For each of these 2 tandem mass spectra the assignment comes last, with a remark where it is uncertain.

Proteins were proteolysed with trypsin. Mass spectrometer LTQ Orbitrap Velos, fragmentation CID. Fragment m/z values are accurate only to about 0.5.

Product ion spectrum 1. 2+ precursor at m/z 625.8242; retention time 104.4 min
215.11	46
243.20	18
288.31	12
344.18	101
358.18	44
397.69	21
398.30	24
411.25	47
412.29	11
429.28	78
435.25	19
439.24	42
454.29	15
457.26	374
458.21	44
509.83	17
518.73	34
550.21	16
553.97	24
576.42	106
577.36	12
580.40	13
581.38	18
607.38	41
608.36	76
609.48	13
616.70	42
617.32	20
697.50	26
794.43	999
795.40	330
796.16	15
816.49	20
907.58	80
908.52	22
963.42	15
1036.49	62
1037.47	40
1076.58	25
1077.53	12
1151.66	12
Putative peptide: VDELPFDFVR(me) 0.75
Measured neutral mass: 1249.634 Da
Peak identities: 215.11: b2, 344.18: b3, 397.69: y6++, 429.28: a4, 435.25: y3, 439.24: b4-H2O, 457.26: b4, 458.21: b4 isotope, 518.73: y8++, 576.42: y9++, 697.50: y5, 794.43: y6, 795.40: y6 isotope, 816.49: b7, 907.58: y7, 908.52: y7 isotope, 1036.49: y8, 1037.47: y8 isotope

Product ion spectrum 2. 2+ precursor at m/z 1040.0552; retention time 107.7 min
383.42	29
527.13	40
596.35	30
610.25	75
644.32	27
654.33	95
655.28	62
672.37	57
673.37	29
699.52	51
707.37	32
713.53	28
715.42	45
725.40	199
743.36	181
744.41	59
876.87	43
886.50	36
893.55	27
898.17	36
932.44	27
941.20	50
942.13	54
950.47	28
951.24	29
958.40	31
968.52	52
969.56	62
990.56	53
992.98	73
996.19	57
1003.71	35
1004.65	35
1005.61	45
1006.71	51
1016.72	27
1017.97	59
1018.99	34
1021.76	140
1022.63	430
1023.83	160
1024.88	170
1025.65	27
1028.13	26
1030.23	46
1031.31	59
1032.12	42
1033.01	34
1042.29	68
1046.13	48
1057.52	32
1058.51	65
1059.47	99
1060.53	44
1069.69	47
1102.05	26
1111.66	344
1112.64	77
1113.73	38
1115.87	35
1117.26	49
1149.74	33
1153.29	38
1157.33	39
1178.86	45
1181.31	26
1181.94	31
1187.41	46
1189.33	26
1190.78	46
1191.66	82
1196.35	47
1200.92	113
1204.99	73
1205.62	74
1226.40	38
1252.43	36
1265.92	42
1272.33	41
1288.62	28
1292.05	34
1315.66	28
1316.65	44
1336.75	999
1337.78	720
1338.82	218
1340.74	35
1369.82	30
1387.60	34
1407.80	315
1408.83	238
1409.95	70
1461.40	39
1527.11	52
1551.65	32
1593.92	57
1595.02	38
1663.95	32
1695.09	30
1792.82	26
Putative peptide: PTWTWAPQPEATALLGAIR 0.99
Calculated mass: 2078.0949 Da | Share of listed intensity explained: 45% | Measured neutral mass: 2078.096 Da
Peak identities: 644.32: a5, 654.33: b5-H2O, 672.37: b5, 673.37: b5 isotope, 713.53: y7, 715.42: a6, 725.40: b6-H2O, 743.36: b6, 744.41: b6 isotope, 950.47: b8-H2O, 968.52: b8, 1111.66: y11, 1112.64: y11 isotope, 1336.75: y13, 1337.78: y13 isotope, 1407.80: y14, 1408.83: y14 isotope, 1593.92: y15, 1595.02: y15 isotope, 1663.95: b15